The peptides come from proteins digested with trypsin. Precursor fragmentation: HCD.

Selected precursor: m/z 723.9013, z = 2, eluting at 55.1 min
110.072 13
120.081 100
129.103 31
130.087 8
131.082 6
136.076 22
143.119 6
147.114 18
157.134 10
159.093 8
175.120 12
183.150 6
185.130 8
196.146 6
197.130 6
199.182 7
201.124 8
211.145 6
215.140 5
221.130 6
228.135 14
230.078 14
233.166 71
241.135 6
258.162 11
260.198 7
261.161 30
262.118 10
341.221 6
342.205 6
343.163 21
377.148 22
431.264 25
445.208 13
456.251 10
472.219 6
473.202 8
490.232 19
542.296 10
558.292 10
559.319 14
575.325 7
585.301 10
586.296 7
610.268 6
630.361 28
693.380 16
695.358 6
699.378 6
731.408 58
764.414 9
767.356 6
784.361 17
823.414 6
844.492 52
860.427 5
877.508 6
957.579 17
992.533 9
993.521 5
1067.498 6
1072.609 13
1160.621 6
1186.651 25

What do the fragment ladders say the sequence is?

In neutral form, the 2+ precursor at m/z 723.9013 has a mass of 1445.788 Da.

Start at 19.018 (water plus a proton) and follow the y series from the C-terminus:
y1 147.114: +128.096 = K
y2 260.198: +113.084 = L/I
y4 431.264: +171.066 = a gap that may be G + N (this step gives no order)
y5 559.319: +128.055 = Q
y6 630.361: +71.042 = A
y7 731.408: +101.047 = T
y8 844.492: +113.084 = L/I
y9 957.579: +113.087 = L/I
y10 1072.609: +115.030 = D
y11 1186.651: +114.042 = N
Beyond the last y ion, up to the whole peptide (MH+): 260.14 = a gap that may be F + L/I (this step gives no order)

b series, N-terminal residue first, counted from a proton (1.007):
b2 261.161: +260.154 = a gap that may be F + L/I (this step gives no order)
b4 490.232: +229.071 = a gap that may be D + N (this step gives no order)

What the steps support is <260.154>NDLLTAQ<171.066>LK; they leave the rest open. Read L as L or I.

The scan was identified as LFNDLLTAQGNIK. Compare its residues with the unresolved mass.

Gap 260.154 -> LF (260.152)
Gap 171.066 -> GN (171.064)
The peptide's calculated mass is 1445.788 Da.

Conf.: 99%
Ion assignments: 120.081: Imm-F, 129.103: y1-18, 130.087: y1-17, 147.114: y1, 197.130: int LT-18, 215.140: int LT, 228.135: int NI, 230.078: int ND, 233.166: a2, 260.198: y2, 261.161: b2, 262.118: int FN, 342.205: int DLL, 343.163: int NDL, 377.148: int FND, 431.264: y4, 456.251: int NDLL, 472.219: b4-18, 473.202: b4-17, 490.232: b4, 542.296: y5-17, 559.319: y5, 585.301: b5-18, 586.296: b5-17, 630.361: y6, 699.378: b6-17, 731.408: y7, 844.492: y8, 957.579: y9, 1072.609: y10, 1186.651: y11